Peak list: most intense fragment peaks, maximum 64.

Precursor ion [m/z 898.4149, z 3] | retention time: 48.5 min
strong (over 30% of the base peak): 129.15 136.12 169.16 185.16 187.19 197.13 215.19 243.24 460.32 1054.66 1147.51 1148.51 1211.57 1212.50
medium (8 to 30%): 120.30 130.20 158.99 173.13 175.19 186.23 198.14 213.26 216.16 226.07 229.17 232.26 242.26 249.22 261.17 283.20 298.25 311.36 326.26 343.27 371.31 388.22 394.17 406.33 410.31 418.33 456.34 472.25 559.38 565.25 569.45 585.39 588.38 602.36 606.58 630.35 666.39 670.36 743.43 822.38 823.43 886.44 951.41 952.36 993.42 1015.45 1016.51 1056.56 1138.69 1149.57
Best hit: EIYFTATGQATNNAPVEGYTM[+15.9949]WGR (0.90)
Chemical formula: C119H173N31O39S | Intensity explained: 36% | Order taken from the database: E1-I2, F4-A14, P15-V16, G18-Y19
Interpreted peaks:
immonium Y: 136.12
a2: 215.19
b2: 243.24
y10: 1211.57
y10 isotope: 1212.50
b3-H2O: 388.22
y3: 418.33
y1: 175.19
b3: 406.33
y7: 886.44
y4++: 283.20
y8: 1015.45
immonium F: 120.30
y10++: 606.58
y4: 565.25
b21++: 1138.69
y5: 666.39
y2: 232.26
y8 isotope: 1016.51

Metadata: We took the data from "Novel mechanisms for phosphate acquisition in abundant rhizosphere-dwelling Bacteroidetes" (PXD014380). This sample is of Flavobacterium sp. 316 origin. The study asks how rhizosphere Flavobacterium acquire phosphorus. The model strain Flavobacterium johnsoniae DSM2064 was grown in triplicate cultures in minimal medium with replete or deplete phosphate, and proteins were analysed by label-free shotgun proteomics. Sample conditions: strain: DSM2064 (UW101); treatment: phosphate deplete; dose: 50 µM KH2PO4; medium: Minimal A medium with glucose. Proteins were subjected to digestion with trypsin. The mass spectrometer used for acquisition was Orbitrap Fusion ETD. Expect fragment mass errors of up to 0.5 m/z.